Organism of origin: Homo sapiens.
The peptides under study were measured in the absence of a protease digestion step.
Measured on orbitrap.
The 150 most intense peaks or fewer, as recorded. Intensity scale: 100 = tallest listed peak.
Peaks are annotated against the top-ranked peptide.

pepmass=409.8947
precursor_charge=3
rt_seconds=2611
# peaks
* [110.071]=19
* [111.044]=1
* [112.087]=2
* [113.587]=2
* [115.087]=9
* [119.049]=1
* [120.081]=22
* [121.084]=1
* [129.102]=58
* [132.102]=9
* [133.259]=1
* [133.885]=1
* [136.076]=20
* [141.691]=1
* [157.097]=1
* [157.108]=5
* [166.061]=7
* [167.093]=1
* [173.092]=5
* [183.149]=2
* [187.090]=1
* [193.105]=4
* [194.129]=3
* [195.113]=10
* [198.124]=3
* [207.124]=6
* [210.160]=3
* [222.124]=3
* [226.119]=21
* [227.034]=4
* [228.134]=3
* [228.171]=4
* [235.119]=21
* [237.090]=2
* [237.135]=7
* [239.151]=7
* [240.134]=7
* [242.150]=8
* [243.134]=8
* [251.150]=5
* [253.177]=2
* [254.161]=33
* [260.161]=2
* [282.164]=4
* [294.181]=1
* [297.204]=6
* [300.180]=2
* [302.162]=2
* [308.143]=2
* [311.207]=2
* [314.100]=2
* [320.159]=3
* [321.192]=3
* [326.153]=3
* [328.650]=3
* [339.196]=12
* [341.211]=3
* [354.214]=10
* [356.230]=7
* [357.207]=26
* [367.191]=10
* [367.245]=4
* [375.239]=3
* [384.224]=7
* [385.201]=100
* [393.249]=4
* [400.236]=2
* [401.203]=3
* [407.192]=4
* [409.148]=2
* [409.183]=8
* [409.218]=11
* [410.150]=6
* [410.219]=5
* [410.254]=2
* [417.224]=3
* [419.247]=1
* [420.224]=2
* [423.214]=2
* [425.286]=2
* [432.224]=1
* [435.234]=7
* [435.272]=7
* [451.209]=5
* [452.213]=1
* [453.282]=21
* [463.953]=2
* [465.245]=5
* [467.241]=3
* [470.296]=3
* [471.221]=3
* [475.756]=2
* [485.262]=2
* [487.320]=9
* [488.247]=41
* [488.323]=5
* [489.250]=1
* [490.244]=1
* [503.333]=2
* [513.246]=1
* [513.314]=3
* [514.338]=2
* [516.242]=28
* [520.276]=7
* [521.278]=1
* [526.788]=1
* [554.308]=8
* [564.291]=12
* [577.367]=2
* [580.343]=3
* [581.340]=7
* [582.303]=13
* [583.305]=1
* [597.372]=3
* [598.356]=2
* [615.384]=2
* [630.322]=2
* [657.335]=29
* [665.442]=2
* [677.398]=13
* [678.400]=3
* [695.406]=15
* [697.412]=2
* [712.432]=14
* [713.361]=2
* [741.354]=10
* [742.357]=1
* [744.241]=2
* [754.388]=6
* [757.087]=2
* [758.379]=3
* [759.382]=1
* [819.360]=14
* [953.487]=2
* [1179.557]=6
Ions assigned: y1+ at 132.102, y2+ at 260.161, y4+ at 487.320, y5+ at 615.384, y6+ at 712.432, b2+ at 254.161, b3+ at 385.201, b3++ at 193.105, b4+ at 516.242, b6+ at 741.354, y2-H2O+ at 242.150, y2-NH3+ at 243.134, y4-NH3+ at 470.296, y5-NH3+ at 598.356, y6-NH3+ at 695.406, b2-NH3+ at 237.135, b3-H2O+ at 367.191, b8-H2O++ at 475.756, a3+ at 357.207, a4+ at 488.247, a6+ at 713.361, int(PQK) at 354.214, int(QKV) at 356.230, int(PQKV) at 453.282, int(PQKVQ) at 581.340, immonium R-NH3 at 112.087, y4+ 13C at 488.323, a4+ 13C at 489.250, b6+ 13C at 742.357
Best candidate: RPMMPQKVQL, 0.99
Mods: none; Chemical formula: C53H94N16O13S2; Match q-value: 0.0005; Taxon: Homo sapiens; Measured neutral mass: 1226.662 Da; Stretches of unproven order: R1-P2, K7-V8